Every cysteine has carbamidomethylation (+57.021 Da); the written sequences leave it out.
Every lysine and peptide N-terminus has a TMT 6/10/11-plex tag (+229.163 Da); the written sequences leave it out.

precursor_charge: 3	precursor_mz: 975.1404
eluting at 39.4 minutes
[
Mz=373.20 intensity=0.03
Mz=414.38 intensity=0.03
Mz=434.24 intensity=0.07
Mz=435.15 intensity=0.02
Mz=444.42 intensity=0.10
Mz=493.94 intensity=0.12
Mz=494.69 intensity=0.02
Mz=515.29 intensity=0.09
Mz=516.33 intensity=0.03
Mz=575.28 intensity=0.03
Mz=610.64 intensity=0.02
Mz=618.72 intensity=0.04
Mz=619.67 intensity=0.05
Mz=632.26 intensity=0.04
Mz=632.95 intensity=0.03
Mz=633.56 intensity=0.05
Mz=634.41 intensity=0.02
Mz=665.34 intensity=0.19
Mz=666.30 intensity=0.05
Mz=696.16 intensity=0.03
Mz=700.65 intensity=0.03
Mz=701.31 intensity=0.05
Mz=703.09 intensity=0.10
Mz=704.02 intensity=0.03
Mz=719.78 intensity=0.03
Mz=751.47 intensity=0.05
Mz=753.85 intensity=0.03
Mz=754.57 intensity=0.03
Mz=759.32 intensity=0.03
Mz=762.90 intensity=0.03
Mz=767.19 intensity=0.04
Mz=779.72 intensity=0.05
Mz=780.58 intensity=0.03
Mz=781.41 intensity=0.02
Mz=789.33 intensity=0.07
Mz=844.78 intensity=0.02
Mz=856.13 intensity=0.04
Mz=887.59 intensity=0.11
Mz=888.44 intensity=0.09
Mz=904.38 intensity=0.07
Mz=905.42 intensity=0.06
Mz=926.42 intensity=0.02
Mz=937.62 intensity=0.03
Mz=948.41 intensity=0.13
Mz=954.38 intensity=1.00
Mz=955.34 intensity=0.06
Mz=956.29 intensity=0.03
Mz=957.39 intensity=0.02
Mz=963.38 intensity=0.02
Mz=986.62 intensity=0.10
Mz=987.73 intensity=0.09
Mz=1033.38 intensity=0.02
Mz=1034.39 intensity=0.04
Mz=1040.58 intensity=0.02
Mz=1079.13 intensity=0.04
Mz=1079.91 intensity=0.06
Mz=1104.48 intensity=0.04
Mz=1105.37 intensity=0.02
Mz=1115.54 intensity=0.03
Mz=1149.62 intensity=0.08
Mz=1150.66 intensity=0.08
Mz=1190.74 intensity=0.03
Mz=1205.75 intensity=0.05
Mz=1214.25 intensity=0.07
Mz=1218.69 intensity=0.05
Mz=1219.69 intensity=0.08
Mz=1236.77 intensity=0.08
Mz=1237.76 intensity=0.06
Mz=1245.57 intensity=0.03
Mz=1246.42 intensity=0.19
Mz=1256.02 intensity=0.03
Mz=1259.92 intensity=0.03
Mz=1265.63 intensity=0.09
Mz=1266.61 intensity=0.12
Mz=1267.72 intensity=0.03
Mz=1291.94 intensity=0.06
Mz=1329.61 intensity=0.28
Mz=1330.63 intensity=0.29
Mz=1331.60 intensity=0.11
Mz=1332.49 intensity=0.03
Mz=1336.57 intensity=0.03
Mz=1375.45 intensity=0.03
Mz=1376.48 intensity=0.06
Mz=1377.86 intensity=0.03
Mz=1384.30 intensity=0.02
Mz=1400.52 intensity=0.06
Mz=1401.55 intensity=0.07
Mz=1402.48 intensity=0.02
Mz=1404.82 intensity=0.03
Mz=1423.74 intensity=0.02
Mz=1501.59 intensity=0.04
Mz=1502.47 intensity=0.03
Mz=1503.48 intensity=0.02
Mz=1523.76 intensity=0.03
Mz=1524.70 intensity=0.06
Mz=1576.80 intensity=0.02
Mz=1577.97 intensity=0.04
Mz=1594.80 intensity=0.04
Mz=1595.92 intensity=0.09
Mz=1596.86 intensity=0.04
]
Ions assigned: 434.24: y3 +CVR; 904.38: y7; 1033.38: y8 +E; 1104.48: y9 +A; 1329.61: y11 +PQ; 665.34: y11^2; 1501.59: y13 +TA; 751.47: y13^2; 414.38: b2 +IA; 515.29: b3 +T; 887.59: b6 +PFQ; 986.62: b7 +V; 493.94: b7^2; 1149.62: b8 +Y; 1523.76: b11 +SWT; 1594.80: b12 +A; 1079.13: b17^2; 1218.69: b9-H2O; 1219.69: b9-NH3; 1404.82: b10-H2O; 1236.77: b9 or b20-H2O^2; 435.15: y3 iso1; 516.33: b3 iso1; 1105.37: y9 iso1; 1330.63: y11 iso1; 1502.47: y13 iso1
Possible identities:
* IATPFQVYSWTAPQAEHAM(+15.99)DCVR (99%)
Formula: C127[13C]4H196N33[15N]O38S2 | Precursor error: -0.1 ppm | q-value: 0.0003 | Protein's organism: Homo sapiens | Neutral mass: 2922.399 Da

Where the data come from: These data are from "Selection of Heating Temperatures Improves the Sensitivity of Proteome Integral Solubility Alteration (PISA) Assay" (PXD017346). Source species: Homo sapiens. Experimental condition: material: cell line lysate. Protease for the digest: trypsin. MS2 spectra: CID, acquired on Orbitrap Fusion. Low-resolution MS/MS; allow 0.5 m/z on fragment masses.